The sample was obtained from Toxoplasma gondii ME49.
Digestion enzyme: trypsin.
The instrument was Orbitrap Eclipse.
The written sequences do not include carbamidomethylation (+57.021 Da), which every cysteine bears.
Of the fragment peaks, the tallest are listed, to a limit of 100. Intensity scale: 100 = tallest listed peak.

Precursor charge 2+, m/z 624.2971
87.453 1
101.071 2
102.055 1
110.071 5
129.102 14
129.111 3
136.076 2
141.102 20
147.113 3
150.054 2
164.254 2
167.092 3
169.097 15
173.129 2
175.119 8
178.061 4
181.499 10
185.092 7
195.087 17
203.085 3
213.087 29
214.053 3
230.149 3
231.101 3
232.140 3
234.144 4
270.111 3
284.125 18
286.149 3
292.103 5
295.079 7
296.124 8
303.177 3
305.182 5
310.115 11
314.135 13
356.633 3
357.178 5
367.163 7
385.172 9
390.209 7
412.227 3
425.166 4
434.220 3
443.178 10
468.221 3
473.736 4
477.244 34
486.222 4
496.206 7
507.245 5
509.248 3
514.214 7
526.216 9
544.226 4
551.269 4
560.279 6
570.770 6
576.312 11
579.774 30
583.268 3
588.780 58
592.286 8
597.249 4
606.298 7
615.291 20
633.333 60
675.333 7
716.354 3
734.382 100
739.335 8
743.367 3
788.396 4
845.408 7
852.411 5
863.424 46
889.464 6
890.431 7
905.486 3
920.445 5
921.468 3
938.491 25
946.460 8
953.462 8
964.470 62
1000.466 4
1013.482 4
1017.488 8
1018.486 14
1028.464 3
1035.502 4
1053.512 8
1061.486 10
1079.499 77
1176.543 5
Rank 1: APDTETGVSSAGR (very high, 99%)
Modifications: none
Chemical formula: C49H82N16O22
Calculated mass: 1246.5790 Da
From protein: Transcription factor/nuclear export subunit 2 (TGME49_270930, S8F4P7)
Taxon: Toxoplasma gondii
Precursor neutral mass: 1246.580 Da
Residues the ladder does not order: none
Peaks accounted for: 175.119 (y1), 232.140 (y2), 303.177 (y3), 390.209 (y4), 477.244 (y5), 576.312 (y6), 633.333 (y7), 734.382 (y8), 863.424 (y9), 964.470 (y10), 1079.499 (y11), 1176.543 (y12), 588.780 (y12++), 169.097 (b2), 284.125 (b3), 385.172 (b4), 514.214 (b5), 286.149 (y3-NH3), 845.408 (y9-H2O), 946.460 (y10-H2O), 473.736 (y10-H2O++), 1061.486 (y11-H2O), 579.774 (y12-H2O++), 367.163 (b4-H2O), 496.206 (b5-H2O), 597.249 (b6-H2O), 141.102 (a2), 357.178 (a4), 486.222 (a5), 615.291 (prec-H2O++), 185.092 (int(PD-CO)), 213.087 (int(PD)), 296.124 (int(PDT-H2O)), 314.135 (int(PDT)), 443.178 (int(PDTE)), 544.226 (int(PDTET)), 102.055 (immonium E)